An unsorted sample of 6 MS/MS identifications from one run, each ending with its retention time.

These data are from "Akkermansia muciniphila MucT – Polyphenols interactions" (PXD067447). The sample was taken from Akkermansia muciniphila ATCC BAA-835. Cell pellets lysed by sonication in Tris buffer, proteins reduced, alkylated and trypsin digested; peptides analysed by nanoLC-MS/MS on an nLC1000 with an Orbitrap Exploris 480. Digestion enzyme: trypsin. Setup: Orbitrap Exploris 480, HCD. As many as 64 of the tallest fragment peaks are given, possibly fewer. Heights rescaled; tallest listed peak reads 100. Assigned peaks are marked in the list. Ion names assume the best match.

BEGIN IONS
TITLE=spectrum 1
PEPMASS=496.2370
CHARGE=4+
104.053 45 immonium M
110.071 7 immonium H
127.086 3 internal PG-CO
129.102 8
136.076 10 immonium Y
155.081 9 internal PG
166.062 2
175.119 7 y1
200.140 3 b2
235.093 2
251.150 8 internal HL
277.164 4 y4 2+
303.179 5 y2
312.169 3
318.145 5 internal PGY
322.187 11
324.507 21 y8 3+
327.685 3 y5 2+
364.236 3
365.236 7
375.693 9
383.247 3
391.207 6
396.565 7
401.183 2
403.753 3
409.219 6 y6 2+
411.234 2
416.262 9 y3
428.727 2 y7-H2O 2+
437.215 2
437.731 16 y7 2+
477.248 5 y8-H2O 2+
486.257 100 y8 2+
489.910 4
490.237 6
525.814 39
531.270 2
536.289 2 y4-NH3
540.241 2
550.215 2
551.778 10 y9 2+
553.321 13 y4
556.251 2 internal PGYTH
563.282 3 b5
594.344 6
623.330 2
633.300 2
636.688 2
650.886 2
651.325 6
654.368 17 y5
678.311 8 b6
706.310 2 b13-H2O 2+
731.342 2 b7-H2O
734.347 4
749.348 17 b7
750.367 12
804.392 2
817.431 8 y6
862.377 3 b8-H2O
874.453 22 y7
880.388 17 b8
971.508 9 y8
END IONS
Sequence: AKEYADAMMPGYTHLQR [near certain, 99%]
Recorded at 22.4 min

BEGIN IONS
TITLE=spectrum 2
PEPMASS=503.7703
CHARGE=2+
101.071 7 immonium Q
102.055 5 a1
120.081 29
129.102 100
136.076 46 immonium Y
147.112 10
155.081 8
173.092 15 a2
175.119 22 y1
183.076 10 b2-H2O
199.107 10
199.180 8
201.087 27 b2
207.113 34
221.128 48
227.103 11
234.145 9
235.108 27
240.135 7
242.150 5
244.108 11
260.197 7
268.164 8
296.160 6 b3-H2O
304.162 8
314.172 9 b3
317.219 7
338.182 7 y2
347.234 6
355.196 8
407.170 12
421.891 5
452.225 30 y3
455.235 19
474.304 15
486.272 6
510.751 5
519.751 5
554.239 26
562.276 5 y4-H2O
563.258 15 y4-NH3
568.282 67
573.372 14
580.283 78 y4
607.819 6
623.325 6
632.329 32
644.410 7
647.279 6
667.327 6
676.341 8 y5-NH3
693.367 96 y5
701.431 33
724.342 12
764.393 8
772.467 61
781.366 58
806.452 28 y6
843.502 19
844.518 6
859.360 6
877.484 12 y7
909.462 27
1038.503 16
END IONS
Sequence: EAILQNYR [near certain, 99%]
Probable co-eluting peptide: TFKPEKGGLFCER (3+), giving y2 304.162, y3 407.170, y4 554.239, y5 667.327, y6 724.342, y7 781.366, y8 909.462, y9 1038.503
Recorded at 19.9 min

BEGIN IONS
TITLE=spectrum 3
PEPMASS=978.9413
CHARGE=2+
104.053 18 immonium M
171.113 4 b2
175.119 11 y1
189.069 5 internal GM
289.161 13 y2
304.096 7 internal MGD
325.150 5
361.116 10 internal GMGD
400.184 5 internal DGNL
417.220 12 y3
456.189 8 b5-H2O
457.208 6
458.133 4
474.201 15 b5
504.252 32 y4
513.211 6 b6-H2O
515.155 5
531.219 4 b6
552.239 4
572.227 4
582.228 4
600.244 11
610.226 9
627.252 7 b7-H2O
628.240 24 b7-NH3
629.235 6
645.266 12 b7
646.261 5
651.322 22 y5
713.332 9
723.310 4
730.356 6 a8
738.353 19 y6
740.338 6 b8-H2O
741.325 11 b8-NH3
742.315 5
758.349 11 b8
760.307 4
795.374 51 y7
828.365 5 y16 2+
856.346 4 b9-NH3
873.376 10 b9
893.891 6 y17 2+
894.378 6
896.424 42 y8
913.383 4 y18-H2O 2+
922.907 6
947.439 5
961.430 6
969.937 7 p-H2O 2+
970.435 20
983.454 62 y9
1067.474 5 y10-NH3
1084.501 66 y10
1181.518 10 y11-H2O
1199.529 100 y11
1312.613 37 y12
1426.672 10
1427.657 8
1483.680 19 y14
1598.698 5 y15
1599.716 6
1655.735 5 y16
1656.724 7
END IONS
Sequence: LGMGDGNLDTSTGSFSQNR [near certain, 99%]
Recorded at 25.3 min

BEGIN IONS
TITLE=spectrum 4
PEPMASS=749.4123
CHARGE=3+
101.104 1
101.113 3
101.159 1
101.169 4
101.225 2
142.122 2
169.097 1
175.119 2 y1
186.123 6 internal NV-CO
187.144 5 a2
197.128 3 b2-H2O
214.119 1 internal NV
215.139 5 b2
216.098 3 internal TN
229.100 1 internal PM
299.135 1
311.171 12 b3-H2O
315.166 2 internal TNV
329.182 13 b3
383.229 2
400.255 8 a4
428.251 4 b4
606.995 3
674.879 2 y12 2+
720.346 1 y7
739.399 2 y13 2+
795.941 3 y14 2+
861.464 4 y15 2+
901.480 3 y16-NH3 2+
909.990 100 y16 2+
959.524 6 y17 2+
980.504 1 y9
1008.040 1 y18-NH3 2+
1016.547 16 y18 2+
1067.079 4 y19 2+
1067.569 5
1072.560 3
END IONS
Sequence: LTNVPMLEVLRFICSNAGLR [near certain, 99%]
Recorded at 56.4 min

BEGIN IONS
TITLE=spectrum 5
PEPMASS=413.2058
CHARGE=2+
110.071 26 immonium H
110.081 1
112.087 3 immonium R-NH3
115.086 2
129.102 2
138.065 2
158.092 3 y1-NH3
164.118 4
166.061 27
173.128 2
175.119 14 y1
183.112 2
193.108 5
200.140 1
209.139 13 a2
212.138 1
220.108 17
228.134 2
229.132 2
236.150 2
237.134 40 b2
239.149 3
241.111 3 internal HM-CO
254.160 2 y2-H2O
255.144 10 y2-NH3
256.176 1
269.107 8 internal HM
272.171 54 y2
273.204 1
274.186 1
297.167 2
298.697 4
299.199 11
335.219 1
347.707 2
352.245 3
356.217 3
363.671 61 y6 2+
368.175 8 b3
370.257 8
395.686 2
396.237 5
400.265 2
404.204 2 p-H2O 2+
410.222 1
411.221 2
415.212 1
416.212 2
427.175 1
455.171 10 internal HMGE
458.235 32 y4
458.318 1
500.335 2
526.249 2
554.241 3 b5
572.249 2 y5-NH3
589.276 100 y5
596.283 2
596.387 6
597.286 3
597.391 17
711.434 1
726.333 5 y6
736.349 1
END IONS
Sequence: VHMGEPR [near certain, 99%]
Recorded at 8.0 min

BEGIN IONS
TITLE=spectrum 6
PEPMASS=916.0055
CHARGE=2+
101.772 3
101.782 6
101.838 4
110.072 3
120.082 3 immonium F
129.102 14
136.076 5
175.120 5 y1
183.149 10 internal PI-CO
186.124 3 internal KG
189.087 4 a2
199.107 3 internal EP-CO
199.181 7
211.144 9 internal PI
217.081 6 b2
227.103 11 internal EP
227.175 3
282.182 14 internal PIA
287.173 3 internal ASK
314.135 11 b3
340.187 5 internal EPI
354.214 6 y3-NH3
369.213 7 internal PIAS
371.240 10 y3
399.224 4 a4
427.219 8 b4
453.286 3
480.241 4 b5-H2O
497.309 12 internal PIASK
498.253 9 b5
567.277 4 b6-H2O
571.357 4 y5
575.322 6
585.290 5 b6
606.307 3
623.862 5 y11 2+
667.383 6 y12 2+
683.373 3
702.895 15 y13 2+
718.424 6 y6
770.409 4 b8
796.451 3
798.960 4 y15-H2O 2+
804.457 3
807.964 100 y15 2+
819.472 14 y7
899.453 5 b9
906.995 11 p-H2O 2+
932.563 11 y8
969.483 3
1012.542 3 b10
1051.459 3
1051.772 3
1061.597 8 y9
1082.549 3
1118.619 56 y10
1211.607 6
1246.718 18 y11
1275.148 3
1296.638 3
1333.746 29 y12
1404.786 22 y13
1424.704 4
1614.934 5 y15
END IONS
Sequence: SEPIASKGEITFSLPVR [near certain, 99%]
Recorded at 30.7 min